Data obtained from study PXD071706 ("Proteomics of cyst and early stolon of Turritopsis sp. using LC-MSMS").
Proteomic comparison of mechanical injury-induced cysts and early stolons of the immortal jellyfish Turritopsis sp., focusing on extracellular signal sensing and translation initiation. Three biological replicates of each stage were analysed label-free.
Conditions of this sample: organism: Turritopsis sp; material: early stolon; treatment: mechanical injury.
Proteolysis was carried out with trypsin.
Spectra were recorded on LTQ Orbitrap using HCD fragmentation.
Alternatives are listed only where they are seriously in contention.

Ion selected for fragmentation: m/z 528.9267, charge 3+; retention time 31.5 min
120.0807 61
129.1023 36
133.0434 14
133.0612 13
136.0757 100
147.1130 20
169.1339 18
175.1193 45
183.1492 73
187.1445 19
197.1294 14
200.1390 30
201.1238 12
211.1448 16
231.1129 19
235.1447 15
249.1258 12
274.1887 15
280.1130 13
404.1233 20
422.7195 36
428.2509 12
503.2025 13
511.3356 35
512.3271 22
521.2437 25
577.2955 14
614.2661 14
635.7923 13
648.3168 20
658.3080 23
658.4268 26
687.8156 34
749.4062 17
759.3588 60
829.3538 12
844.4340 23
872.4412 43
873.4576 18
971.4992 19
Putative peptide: PIDC[Carbamidomethyl]QVITHSMQR (prob. 0.99)
Modifications: carbamidomethylation on C4
Monoisotopic mass: 1583.7548 Da
Error: +2.2 ppm
Share of listed intensity explained: 37%
Bonds covered: 7 of 12
Annotation:
120.0807 61 n/a
129.1023 36 n/a
133.0434 14 imm. C(cam)
133.0612 13 n/a
136.0757 100 n/a
147.1130 20 n/a
169.1339 18 n/a
175.1193 45 y1
183.1492 73 a2
187.1445 19 n/a
197.1294 14 n/a
200.1390 30 n/a
201.1238 12 n/a
211.1448 16 b2
231.1129 19 n/a
235.1447 15 n/a
249.1258 12 n/a
274.1887 15 n/a
280.1130 13 n/a
404.1233 20 int(DC[Carbamidomethyl]Q)
422.7195 36 n/a
428.2509 12 n/a
503.2025 13 n/a
511.3356 35 n/a
512.3271 22 n/a
521.2437 25 y4
577.2955 14 n/a
614.2661 14 b5
635.7923 13 n/a
648.3168 20 n/a
658.3080 23 y5
658.4268 26 n/a
687.8156 34 y11²⁺
749.4062 17 n/a
759.3588 60 y6
829.3538 12 n/a
844.4340 23 n/a
872.4412 43 y7
873.4576 18 n/a
971.4992 19 y8